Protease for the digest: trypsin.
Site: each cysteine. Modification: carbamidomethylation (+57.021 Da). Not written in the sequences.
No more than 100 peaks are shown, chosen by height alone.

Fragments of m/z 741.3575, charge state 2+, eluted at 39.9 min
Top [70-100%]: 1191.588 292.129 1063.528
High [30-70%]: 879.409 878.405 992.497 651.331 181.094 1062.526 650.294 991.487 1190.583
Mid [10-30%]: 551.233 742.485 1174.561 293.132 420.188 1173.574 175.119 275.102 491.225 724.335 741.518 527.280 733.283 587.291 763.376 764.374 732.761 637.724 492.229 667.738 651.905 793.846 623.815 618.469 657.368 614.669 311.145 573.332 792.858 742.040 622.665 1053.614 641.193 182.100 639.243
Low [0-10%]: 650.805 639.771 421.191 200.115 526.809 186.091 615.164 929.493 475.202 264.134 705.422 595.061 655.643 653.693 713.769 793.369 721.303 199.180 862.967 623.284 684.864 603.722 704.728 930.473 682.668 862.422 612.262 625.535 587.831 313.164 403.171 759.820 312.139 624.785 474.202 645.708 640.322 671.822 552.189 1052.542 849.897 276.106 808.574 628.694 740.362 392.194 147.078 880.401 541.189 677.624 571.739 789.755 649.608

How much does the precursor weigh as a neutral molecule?
1480.700 Da, the result of (m/z minus 1.00728) times 2.

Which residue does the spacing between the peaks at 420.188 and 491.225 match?
The gap is 71.037, which matches alanine (A), residue mass 71.037.

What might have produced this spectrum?
YQQAIDIVCSER
Assignment confidence: confident
Other possibilities: none in contention

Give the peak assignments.
175.119 = y1; 650.294 = y5; 763.376 = y6; 878.405 = y7; 991.487 = y8; 1062.526 = y9; 1190.583 = y10; 292.129 = b2; 420.188 = b3; 491.225 = b4; 275.102 = b2-NH3; 474.202 = b4-NH3; 264.134 = a2; 392.194 = a3; 276.106 = b2-NH3 13C; 293.132 = b2 13C; 421.191 = b3 13C; 492.229 = b4 13C; 764.374 = y6 13C; 879.409 = y7 13C